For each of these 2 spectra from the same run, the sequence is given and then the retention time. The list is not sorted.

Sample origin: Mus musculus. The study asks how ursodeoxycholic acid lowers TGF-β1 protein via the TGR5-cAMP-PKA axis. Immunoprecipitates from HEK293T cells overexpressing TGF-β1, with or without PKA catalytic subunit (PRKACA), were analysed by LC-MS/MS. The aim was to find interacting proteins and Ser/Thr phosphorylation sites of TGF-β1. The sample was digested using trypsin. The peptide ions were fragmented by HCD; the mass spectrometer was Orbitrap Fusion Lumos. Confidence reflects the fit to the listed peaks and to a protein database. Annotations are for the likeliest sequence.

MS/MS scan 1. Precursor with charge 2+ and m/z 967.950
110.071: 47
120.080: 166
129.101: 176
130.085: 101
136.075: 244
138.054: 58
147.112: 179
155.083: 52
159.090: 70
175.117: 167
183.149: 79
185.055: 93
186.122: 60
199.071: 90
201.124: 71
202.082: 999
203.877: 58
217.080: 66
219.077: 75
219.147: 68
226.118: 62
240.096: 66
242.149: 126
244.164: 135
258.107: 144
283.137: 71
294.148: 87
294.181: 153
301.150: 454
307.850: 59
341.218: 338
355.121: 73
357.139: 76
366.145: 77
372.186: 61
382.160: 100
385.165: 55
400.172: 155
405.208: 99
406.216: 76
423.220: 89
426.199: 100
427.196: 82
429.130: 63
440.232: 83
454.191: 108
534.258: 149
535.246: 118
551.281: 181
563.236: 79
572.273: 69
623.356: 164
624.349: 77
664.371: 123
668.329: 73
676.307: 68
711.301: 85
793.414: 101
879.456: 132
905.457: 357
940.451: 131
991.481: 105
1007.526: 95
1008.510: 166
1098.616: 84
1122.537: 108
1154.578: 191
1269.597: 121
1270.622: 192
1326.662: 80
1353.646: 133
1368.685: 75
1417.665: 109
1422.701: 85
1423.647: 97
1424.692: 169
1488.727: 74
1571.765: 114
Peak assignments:
m/z 147.112: y1 +K
m/z 294.181: y2 +F
m/z 423.220: y3 +E
m/z 551.281: y4 +Q
m/z 664.371: y5 +I
m/z 879.456: y7 +SQ
m/z 1007.526: y8 +Q
m/z 1122.537: y9 +D
m/z 1269.597: y10 +F
m/z 202.082: b2 +SN
m/z 301.150: b3 +V
m/z 129.101: y1-H2O
m/z 130.085: y1-NH3
m/z 405.208: y3-H2O
m/z 534.258: y4-NH3
m/z 185.055: b2-NH3
m/z 283.137: b3-H2O
m/z 366.145: FAM(+15.99) internal
m/z 120.080: immonium F
First choice: SNVFAM(+15.99)FDQSQIQEFK
Confidence in the match: 99%
Alternatives: n/a
Recorded at 49.3 min

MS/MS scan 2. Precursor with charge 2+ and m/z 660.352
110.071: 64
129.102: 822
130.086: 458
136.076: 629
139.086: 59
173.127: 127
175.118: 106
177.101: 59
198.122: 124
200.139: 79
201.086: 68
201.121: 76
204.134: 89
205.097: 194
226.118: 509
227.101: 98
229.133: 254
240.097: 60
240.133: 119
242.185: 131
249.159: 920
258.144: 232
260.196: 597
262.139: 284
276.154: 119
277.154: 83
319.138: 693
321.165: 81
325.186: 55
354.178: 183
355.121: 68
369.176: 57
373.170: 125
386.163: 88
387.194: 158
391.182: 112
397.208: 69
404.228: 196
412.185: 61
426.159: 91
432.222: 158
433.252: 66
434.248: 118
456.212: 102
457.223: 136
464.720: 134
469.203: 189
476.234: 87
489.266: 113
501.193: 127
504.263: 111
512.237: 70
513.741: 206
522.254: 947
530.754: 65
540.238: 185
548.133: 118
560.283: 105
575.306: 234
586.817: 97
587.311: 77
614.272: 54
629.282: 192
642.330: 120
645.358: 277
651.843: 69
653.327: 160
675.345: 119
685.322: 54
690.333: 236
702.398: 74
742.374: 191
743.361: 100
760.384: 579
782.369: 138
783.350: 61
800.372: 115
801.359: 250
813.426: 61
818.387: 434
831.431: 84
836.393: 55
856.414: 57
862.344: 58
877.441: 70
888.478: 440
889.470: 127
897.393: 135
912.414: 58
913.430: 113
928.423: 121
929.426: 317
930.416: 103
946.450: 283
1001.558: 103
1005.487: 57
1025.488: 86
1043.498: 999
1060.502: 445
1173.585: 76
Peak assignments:
m/z 260.196: y2 +IK
m/z 489.266: y4 +ND
m/z 645.358: y6 +GV
m/z 760.384: y7 +N(+0.98)
m/z 888.478: y8 +K
m/z 1001.558: y9 +L
m/z 586.817: y11(2+) +GN
m/z 205.097: b2 +FG
m/z 319.138: b3 +N
m/z 432.222: b4 +L
m/z 675.345: b6 +KN(+0.98)
m/z 831.431: b8 +GV
m/z 1060.502: b10 +ND
m/z 530.754: b10(2+)
m/z 1173.585: b11 +I
m/z 129.102: y1-H2O
m/z 130.086: y1-NH3
m/z 242.185: y2-H2O
m/z 742.374: y7-H2O
m/z 743.361: y7-NH3
m/z 813.426: b8-H2O
m/z 177.101: a2
m/z 404.228: a4
m/z 651.843: p-NH3(2+)
m/z 386.163: N(+0.98)GVN internal
First choice: FGNLKN(+0.98)GVNDIK
Confidence in the match: 99%
Alternatives: n/a
Recorded at 20.5 min